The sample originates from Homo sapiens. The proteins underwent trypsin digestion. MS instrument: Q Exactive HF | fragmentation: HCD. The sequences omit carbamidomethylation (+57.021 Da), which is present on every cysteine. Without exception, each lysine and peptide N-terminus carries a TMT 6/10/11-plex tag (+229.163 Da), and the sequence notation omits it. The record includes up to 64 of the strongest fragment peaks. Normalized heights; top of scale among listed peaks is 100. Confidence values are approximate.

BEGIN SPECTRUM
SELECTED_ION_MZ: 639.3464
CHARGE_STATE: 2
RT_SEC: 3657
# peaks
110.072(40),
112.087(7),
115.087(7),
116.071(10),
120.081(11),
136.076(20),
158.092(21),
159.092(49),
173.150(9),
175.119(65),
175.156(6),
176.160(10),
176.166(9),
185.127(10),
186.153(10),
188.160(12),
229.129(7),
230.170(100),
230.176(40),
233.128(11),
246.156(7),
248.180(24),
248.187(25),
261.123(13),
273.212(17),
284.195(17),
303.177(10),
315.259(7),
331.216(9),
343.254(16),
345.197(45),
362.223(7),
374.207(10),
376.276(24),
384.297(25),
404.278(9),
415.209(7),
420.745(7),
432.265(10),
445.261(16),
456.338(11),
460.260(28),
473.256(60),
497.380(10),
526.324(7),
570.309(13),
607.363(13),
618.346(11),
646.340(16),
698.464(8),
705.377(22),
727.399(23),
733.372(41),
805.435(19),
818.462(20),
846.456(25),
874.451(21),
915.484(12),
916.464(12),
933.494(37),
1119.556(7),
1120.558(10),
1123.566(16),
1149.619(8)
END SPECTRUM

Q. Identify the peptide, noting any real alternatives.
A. DQPYLWAR
Confidence in the match: 99%

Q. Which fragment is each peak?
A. [(112.087, "imm R-NH3"), (136.076, "imm Y"), (158.092, "y1-NH3+"), (159.092, "imm W"), (175.119, "y1+"), (229.129, "y2-NH3+"), (230.170, "tag ion"), (246.156, "y2+"), (345.197, "b1+"), (374.207, "internal-PYL"), (415.209, "y3-NH3+"), (445.261, "a2+"), (473.256, "b2+"), (570.309, "b3+"), (705.377, "a4+"), (733.372, "b4+"), (805.435, "y6+"), (818.462, "a5+"), (846.456, "b5+"), (916.464, "y7-NH3+"), (933.494, "y7+")]

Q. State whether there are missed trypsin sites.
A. Missed sites: 0.

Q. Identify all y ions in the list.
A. y1, y2, y6 and y7.